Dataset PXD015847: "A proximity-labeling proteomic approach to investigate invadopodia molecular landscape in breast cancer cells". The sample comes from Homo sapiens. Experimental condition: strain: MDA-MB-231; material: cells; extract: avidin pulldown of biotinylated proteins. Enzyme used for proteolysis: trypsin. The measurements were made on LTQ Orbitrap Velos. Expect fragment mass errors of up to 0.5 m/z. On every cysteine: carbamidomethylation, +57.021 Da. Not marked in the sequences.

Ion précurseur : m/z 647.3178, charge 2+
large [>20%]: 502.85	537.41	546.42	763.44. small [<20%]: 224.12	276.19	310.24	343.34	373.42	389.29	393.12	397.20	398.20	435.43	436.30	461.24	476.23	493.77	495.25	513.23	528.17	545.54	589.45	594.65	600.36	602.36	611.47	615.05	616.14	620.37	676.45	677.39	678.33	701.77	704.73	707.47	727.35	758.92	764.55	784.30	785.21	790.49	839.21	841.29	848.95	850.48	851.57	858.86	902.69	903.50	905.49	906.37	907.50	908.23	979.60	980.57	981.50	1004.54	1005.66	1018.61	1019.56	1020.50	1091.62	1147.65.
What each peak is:
276.19  y2
389.29  y3
476.23  y4
589.45  y5
676.45  y6
763.44  y7
850.48  y8
907.50  y9
1004.54  y10
502.85  y10^2
1091.62  y11
546.42  y11^2
905.49  b10
1018.61  b11
493.77  y10-18^2
537.41  y11-18^2
513.23  b6-18
600.36  b7-18
764.55  y7 M+1
851.57  y8 M+1
1005.66  y10 M+1
Candidates: {"SDSPGSSSLSLTR": "secure, 99%"}
Elemental formula: C51H88N16O23; Calculated monoisotopic mass: 1292.6208 Da; Precursor error: +0.2 ppm; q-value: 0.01; Protein: SH3 and PX domain-containing protein 2A (SH3PXD2A, Q5TCZ1); Residues: 642-654; Neutral mass: 1292.621 Da; Termini: one end was not made by the enzyme